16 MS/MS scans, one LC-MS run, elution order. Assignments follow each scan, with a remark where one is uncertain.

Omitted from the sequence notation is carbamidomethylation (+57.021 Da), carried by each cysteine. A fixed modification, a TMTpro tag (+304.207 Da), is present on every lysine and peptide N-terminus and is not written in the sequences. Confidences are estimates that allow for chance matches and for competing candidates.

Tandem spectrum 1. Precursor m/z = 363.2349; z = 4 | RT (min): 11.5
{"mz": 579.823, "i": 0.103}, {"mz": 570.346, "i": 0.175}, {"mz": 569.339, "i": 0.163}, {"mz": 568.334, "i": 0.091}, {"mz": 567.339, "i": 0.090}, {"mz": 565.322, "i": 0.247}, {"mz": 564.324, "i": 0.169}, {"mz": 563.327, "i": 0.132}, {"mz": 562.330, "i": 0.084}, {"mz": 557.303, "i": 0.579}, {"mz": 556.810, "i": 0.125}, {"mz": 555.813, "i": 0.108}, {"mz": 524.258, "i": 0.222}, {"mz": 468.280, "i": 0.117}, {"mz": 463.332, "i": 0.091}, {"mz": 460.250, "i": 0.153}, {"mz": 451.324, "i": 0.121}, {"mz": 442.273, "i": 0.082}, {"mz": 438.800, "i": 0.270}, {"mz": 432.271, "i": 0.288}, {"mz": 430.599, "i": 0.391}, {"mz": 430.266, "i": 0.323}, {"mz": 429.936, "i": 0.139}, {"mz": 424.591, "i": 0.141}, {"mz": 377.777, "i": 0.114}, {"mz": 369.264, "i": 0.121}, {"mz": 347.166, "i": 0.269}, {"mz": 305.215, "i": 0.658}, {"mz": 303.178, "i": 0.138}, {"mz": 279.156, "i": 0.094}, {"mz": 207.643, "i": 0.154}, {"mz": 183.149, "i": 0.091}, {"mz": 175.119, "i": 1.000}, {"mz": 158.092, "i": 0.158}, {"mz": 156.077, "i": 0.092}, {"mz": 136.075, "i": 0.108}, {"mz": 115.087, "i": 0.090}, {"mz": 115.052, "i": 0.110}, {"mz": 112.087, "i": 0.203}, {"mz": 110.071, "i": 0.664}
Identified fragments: [(175.119, "y1 +R"), (347.166, "y3 +GD"), (460.250, "y4 +L"), (557.303, "y5 +P"), (279.156, "y5++"), (369.264, "b1++ +K"), (158.092, "y1-NH3"), (438.800, "b2-NH3++"), (112.087, "immonium R-NH3"), (305.215, "whole tag")]
Putative peptide: KRPLGDR
Probability correct: 90%
Theoretical neutral mass: 1448.9073 Da; Precursor mass error: +2.2 ppm; Cleavages seen: 5 of 6

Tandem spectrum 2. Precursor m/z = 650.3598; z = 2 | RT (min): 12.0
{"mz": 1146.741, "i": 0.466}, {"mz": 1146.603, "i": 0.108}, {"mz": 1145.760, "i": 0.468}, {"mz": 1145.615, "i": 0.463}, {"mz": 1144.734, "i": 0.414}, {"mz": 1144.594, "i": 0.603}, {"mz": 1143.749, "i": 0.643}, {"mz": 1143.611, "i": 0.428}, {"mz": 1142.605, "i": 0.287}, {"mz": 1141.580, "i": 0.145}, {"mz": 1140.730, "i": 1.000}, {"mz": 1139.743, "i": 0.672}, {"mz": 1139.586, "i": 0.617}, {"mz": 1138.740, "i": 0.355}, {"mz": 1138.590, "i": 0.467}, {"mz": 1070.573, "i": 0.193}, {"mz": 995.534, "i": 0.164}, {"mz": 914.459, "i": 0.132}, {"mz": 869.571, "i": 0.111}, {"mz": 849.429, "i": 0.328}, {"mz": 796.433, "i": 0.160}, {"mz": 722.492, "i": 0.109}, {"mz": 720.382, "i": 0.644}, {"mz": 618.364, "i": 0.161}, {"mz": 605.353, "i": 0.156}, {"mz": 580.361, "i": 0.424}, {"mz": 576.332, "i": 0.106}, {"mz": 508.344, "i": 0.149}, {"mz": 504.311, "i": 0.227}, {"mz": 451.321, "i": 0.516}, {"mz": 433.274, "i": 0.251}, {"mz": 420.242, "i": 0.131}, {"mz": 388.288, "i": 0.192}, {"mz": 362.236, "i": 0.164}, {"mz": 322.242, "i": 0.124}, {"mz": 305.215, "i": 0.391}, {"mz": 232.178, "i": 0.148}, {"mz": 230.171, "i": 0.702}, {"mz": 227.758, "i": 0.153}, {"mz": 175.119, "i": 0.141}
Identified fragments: -
Putative peptide: no peptide assigned

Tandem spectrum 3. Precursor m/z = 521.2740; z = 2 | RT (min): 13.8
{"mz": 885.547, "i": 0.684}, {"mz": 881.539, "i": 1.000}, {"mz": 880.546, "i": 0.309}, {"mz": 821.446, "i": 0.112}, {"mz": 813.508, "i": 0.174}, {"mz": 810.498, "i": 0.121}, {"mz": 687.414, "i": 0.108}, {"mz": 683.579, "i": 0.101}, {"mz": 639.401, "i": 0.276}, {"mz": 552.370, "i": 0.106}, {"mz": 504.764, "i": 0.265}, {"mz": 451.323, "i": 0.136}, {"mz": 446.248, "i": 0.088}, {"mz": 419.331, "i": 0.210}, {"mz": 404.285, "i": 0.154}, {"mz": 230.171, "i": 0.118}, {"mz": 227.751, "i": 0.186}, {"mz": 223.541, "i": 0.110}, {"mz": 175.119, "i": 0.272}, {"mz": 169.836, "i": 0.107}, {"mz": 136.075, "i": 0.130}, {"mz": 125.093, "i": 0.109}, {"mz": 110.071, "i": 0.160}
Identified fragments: -
Putative peptide: unassigned

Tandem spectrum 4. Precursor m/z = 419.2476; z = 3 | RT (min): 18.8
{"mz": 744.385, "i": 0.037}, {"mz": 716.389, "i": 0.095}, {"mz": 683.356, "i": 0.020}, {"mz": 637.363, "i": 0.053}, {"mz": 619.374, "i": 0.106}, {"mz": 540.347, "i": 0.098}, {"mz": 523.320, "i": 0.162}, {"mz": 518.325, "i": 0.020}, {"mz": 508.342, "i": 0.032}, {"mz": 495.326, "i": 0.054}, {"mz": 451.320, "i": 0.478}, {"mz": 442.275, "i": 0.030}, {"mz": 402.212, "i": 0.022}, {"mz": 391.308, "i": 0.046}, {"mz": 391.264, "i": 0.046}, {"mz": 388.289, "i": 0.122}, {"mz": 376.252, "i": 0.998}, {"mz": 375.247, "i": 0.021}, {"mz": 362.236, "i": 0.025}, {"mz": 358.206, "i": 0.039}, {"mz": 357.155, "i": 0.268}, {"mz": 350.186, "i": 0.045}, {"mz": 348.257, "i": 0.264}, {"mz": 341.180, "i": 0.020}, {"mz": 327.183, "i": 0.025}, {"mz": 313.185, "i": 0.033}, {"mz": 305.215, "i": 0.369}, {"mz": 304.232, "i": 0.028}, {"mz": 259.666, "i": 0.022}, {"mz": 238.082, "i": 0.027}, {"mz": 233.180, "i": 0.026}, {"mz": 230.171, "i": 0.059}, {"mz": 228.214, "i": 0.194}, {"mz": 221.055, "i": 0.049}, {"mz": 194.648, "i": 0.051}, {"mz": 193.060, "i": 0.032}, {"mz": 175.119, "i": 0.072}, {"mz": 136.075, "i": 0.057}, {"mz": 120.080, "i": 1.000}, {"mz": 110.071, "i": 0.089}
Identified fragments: -
Putative peptide: none found

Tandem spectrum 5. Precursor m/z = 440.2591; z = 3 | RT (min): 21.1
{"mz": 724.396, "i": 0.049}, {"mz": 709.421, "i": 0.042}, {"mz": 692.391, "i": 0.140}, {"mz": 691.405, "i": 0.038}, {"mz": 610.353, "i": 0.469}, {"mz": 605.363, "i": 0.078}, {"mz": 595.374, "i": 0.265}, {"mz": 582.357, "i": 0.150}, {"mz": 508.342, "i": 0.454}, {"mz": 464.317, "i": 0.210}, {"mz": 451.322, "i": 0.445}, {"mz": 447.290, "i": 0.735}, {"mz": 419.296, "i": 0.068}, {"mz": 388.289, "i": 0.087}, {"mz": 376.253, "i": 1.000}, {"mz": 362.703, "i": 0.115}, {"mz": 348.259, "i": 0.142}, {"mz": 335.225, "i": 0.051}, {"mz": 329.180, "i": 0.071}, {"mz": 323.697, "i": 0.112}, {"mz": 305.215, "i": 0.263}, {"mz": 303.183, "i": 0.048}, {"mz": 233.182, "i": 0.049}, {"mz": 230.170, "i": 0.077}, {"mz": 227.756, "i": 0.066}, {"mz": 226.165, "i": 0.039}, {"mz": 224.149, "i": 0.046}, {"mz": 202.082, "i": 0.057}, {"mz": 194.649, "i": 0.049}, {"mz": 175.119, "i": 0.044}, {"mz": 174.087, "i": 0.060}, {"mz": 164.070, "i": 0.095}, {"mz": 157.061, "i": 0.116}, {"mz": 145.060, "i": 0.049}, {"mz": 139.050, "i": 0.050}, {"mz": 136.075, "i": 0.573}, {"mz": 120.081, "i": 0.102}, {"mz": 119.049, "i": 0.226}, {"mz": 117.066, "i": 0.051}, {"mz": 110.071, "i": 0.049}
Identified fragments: -
Putative peptide: unidentified

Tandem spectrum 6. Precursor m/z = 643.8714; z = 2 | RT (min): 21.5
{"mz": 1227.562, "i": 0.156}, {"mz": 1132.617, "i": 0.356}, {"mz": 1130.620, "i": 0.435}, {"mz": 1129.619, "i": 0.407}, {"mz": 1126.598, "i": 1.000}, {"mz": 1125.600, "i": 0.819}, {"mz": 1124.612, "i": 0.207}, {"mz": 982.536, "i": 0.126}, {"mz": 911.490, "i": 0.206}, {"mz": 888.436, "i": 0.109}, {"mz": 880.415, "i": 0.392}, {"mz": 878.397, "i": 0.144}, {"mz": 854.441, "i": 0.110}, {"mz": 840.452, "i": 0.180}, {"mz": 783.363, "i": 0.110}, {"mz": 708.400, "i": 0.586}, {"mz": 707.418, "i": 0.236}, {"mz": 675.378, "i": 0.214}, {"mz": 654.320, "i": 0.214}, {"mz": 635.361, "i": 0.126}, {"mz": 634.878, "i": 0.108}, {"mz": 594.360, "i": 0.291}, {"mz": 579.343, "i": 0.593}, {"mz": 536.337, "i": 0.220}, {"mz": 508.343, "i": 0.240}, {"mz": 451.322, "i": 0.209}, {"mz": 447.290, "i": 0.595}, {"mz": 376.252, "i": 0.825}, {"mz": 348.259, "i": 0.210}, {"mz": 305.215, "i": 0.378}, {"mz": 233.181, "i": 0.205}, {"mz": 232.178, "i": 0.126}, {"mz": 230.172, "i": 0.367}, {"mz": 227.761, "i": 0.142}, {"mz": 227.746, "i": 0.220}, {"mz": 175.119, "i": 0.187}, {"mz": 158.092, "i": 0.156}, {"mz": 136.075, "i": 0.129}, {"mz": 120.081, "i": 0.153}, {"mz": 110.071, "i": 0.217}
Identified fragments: -
Putative peptide: unassigned

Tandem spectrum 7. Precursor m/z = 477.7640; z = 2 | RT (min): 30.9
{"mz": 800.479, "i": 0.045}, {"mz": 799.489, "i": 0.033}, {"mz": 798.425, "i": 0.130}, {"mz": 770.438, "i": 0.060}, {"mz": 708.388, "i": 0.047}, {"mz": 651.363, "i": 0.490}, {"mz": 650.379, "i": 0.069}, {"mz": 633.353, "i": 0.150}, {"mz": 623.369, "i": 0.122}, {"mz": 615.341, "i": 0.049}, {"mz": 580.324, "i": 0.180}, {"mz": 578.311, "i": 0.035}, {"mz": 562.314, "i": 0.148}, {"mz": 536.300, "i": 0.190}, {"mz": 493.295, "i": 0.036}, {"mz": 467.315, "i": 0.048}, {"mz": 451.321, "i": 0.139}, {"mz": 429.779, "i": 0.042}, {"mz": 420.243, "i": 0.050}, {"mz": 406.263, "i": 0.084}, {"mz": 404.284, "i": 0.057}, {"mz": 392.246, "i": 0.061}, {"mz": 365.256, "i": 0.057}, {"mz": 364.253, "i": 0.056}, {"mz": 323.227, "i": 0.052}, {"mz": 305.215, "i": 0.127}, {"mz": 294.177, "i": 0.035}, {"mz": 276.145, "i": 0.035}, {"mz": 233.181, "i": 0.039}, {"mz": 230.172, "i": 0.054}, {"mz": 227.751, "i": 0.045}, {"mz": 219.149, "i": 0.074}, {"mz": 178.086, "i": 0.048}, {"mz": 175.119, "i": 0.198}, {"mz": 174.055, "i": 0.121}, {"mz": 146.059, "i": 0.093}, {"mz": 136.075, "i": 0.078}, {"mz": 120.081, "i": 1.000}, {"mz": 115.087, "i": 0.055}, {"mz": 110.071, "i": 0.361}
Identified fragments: -
Putative peptide: no reliable match

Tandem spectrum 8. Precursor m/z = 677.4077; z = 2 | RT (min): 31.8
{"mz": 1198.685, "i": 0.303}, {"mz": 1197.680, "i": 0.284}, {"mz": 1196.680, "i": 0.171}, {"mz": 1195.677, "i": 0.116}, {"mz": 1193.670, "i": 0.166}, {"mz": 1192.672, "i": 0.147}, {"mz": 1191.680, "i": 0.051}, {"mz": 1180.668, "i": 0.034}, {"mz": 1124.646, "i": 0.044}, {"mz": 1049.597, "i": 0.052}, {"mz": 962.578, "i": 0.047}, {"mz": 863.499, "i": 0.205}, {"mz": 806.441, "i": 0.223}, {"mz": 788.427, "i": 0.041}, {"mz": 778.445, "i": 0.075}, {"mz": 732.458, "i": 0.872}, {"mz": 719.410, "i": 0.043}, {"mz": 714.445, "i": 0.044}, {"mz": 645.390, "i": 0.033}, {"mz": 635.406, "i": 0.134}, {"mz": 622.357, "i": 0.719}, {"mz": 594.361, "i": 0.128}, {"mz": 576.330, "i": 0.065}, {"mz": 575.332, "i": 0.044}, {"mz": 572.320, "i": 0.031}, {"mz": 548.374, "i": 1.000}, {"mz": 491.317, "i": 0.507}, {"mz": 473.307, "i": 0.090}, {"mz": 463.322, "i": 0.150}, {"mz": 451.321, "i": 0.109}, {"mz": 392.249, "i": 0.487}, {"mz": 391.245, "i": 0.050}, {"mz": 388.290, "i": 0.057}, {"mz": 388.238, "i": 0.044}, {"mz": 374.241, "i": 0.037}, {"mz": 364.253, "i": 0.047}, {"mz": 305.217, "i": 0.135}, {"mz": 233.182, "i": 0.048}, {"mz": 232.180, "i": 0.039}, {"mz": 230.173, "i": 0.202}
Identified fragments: -
Putative peptide: unassigned

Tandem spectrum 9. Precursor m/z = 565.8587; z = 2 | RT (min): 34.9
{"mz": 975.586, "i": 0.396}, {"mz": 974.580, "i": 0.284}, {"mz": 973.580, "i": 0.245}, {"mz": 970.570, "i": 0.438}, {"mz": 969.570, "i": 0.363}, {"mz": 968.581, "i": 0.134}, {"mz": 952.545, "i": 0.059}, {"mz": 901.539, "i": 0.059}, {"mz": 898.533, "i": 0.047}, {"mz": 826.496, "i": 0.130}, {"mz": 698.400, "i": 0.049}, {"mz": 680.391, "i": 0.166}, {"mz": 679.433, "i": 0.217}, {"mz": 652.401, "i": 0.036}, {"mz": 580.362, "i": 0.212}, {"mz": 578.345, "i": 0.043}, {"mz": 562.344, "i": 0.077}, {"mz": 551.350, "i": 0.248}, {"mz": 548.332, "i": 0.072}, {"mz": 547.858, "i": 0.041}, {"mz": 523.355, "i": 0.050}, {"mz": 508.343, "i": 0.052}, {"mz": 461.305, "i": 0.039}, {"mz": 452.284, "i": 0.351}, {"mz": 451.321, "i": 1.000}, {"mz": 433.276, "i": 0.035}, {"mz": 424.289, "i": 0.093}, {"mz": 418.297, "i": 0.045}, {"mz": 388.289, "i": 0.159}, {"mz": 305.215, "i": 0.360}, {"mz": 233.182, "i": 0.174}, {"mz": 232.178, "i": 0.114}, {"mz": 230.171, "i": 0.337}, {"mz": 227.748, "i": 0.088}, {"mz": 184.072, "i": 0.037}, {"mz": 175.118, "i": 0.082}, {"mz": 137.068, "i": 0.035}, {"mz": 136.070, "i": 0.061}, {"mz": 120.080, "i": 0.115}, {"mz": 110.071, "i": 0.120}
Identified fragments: -
Putative peptide: unidentified

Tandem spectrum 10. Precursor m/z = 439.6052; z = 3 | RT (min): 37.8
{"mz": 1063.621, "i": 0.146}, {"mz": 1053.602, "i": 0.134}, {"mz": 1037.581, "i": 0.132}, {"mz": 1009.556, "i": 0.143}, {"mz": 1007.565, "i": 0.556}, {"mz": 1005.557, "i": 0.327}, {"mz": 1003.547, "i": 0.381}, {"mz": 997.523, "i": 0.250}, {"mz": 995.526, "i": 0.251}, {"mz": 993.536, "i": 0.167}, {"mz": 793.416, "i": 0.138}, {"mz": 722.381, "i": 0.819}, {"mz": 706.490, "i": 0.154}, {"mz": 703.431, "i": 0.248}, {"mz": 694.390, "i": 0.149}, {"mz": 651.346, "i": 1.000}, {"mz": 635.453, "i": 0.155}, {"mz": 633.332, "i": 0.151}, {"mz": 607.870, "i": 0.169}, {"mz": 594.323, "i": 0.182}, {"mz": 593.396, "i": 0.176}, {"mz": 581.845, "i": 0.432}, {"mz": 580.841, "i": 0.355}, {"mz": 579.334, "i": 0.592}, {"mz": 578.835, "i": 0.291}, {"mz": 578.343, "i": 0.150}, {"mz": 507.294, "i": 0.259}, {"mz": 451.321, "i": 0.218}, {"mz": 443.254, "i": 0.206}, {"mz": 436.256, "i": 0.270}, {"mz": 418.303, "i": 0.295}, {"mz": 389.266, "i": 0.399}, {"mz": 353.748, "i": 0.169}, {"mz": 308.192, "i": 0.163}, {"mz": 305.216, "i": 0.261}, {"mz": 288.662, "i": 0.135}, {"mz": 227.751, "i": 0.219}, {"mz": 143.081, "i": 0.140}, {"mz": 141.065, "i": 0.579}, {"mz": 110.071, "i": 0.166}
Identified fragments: -
Putative peptide: no peptide assigned

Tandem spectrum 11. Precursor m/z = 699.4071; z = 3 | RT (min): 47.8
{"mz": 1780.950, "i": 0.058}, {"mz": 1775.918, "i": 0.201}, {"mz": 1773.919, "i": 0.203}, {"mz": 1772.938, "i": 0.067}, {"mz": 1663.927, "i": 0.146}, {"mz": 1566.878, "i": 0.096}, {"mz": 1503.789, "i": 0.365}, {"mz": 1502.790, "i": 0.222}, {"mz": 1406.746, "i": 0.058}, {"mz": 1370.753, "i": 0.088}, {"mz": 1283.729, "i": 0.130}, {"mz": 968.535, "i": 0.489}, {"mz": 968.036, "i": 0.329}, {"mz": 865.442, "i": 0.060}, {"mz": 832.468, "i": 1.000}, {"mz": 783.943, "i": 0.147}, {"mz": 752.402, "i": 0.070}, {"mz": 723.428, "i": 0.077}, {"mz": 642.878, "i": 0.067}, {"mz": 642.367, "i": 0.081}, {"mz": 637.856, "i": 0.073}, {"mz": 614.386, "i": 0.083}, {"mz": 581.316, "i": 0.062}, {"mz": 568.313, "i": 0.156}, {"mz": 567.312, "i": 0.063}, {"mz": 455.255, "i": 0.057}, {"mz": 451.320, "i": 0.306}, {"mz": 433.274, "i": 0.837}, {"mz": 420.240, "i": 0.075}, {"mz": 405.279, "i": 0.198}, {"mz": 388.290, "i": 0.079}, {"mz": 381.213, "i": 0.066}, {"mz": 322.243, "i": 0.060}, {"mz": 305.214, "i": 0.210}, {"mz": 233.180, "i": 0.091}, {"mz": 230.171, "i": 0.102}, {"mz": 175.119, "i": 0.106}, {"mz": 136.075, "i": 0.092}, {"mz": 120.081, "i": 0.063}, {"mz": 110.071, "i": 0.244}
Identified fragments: -
Putative peptide: unidentified

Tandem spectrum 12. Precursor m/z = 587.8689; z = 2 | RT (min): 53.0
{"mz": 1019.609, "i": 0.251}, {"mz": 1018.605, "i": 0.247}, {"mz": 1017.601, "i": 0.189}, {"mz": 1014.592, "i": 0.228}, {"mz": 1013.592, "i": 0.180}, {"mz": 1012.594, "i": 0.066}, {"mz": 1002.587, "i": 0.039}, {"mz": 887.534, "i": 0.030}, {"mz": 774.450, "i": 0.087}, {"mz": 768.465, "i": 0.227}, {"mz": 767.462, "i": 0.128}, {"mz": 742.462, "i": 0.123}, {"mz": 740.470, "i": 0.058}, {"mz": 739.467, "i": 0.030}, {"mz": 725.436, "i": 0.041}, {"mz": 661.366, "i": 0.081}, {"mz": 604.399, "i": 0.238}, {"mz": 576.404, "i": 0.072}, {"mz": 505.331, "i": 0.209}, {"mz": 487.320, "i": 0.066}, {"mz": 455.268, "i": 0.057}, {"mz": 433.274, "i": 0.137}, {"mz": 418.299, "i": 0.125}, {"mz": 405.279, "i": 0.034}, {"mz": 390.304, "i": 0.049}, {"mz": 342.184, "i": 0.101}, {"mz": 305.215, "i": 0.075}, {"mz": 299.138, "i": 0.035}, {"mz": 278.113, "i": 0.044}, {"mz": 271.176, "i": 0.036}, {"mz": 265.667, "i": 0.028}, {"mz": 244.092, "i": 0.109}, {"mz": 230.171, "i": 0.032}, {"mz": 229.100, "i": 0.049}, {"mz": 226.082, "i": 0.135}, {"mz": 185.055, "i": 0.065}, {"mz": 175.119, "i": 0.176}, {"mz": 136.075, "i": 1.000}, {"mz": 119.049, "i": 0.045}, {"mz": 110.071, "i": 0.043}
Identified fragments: [(175.119, "y1 +R"), (742.462, "y6"), (433.274, "b1 +Q"), (661.366, "b3 +PM"), (774.450, "b4 +L"), (887.534, "b5 +I"), (271.176, "y2-NH3"), (725.436, "y6-NH3"), (405.279, "a1"), (305.215, "whole tag")]
Putative peptide: QPMLILR
Probability correct: 75%

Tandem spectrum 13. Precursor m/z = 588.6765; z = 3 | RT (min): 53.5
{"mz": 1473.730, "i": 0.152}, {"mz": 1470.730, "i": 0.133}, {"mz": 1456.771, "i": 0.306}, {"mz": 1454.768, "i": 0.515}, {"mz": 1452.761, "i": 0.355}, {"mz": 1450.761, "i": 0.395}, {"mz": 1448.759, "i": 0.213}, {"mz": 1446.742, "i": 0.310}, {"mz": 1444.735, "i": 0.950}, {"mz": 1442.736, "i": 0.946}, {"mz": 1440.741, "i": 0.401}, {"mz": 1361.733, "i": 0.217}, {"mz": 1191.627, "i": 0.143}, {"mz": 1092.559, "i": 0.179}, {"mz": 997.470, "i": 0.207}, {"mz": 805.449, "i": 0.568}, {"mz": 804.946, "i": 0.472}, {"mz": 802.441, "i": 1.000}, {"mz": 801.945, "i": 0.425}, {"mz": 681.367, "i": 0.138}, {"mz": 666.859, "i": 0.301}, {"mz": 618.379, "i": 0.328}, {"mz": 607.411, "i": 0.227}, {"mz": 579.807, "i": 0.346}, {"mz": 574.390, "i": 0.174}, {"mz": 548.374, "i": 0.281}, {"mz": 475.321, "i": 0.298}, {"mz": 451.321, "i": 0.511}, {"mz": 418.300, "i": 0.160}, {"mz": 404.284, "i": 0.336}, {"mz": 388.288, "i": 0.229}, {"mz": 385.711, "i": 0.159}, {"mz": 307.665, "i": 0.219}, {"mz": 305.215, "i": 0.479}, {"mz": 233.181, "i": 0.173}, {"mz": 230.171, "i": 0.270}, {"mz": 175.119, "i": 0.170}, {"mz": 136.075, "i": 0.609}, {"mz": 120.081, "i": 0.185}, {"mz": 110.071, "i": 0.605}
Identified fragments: -
Putative peptide: no confident match

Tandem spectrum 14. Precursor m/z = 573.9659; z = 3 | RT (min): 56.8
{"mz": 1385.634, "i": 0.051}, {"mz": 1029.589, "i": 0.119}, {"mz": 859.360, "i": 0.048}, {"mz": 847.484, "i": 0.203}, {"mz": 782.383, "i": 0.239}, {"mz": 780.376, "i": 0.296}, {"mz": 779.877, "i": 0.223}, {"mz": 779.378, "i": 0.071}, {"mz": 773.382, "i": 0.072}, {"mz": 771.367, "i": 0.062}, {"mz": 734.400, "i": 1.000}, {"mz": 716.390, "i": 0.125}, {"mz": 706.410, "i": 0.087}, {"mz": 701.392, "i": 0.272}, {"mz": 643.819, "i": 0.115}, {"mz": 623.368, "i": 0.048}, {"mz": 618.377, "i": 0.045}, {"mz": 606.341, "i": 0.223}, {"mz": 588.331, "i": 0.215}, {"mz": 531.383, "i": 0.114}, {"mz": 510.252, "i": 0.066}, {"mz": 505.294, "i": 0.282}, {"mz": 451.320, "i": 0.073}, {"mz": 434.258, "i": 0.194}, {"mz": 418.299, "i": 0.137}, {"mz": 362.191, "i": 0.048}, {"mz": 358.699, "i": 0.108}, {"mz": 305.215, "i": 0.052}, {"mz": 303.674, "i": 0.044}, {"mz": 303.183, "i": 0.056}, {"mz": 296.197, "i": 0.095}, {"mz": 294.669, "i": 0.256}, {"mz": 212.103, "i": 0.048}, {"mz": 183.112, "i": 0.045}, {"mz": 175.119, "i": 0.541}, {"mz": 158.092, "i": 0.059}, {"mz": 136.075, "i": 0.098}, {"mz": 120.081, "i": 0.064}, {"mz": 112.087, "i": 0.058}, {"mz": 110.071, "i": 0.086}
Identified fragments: -
Putative peptide: no confident match

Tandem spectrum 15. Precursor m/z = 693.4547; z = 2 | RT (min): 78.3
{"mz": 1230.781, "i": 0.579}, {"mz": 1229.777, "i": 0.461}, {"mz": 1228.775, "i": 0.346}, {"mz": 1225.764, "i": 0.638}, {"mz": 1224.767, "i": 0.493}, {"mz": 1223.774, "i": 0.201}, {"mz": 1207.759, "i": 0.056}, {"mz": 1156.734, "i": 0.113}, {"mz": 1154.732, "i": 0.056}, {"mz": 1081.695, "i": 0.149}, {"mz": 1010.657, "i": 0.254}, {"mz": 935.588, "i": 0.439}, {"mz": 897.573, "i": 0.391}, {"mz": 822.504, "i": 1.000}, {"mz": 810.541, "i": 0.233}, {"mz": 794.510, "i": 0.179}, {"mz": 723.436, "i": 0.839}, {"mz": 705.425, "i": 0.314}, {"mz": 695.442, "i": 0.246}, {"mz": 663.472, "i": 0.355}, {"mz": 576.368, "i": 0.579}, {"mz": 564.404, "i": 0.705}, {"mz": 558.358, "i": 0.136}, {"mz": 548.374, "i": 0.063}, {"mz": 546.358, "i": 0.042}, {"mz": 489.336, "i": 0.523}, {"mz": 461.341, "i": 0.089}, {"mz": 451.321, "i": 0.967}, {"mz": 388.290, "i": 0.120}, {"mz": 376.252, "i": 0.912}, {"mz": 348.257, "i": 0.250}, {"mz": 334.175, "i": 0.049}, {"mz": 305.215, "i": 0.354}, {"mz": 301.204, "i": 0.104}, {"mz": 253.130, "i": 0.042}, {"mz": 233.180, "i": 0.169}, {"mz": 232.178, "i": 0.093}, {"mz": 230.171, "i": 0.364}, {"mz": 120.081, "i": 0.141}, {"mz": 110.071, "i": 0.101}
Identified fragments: [(451.321, "y1 +K"), (564.404, "y2 +L"), (663.472, "y3 +V"), (810.541, "y4 +F"), (897.573, "y5 +S"), (1010.657, "y6 +L"), (376.252, "b1 +A"), (489.336, "b2 +L"), (576.368, "b3 +S"), (723.436, "b4 +F"), (822.504, "b5 +V"), (935.588, "b6 +L"), (558.358, "b3-H2O"), (705.425, "b4-H2O"), (348.257, "a1"), (461.341, "a2"), (548.374, "a3"), (695.442, "a4"), (794.510, "a5"), (334.175, "int(SFV)"), (120.081, "immonium F"), (305.215, "whole tag")]
Putative peptide: ALSFVLK
Probability correct: 95%
Theoretical neutral mass: 1384.8939 Da; Precursor mass error: +0.7 ppm; Cleavages seen: 6 of 6

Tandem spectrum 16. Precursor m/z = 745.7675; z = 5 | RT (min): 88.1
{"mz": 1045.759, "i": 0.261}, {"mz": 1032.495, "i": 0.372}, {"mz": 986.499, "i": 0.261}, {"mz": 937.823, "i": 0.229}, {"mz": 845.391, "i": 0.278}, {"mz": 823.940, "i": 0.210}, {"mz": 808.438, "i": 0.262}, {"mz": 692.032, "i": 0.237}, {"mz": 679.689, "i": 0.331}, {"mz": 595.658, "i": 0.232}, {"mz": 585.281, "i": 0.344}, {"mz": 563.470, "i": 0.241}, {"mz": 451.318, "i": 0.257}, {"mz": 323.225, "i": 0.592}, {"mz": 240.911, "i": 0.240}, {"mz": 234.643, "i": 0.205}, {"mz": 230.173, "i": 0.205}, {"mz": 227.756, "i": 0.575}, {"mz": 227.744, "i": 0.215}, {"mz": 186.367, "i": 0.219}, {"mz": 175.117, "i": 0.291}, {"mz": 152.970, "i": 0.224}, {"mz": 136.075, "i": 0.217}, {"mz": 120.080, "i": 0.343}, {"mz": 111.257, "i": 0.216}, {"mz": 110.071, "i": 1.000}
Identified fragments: -
Putative peptide: no confident match

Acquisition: Organism(s): Homo sapiens. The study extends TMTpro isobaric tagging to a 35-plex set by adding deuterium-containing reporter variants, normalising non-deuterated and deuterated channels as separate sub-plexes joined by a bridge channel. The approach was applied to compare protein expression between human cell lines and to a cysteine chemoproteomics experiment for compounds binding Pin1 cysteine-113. The sample: material: cells. Cleaved with trypsin. For these spectra the fragmentation method was HCD.